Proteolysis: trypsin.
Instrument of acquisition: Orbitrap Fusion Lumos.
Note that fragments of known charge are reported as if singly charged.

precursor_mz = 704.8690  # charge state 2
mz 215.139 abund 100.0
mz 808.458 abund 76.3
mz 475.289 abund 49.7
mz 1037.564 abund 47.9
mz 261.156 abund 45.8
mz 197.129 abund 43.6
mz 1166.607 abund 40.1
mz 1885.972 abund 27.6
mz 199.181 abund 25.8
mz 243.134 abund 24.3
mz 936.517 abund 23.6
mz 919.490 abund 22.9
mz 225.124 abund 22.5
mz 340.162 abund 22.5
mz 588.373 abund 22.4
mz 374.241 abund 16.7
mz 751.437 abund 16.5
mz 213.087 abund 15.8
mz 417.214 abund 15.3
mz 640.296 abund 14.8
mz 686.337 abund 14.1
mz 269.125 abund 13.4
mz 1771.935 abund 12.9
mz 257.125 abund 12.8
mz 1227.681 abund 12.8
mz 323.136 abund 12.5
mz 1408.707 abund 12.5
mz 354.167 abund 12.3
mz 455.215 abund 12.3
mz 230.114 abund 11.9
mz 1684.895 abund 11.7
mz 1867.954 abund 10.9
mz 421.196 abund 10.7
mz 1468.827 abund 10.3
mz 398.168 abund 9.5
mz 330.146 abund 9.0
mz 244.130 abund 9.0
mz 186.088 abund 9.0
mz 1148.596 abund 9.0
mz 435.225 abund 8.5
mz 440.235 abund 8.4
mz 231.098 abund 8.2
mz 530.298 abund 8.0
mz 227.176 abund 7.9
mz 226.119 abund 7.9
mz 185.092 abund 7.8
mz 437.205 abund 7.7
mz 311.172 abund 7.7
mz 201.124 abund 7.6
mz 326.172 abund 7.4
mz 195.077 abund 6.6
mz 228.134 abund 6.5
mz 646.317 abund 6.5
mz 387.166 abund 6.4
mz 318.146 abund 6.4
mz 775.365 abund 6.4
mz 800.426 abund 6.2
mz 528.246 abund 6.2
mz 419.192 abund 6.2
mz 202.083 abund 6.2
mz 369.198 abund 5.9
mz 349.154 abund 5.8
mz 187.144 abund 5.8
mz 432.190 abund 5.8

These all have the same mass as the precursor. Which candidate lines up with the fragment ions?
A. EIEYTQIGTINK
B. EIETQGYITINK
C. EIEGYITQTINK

B, sequence EIETQGYITINK.

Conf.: 99%
Fragment annotation: 215.139 (a2); 808.458 (y7); 475.289 (y4); 1037.564 (y9); 261.156 (y2); 1166.607 (y10); 243.134 (b2); 936.517 (y8); 919.490 (y8-NH3); 225.124 (b2-H2O); 588.373 (y5); 374.241 (y3); 751.437 (y6); 213.087 (internal ET-H2O); 640.296 (b6-H2O); 354.167 (b3-H2O); 455.215 (b4-H2O); 230.114 (internal TQ); 244.130 (y2-NH3); 186.088 (internal QG); 1148.596 (b10); 435.225 (internal GYIT); 231.098 (internal ET); 228.134 (internal IN); 349.154 (internal QGY)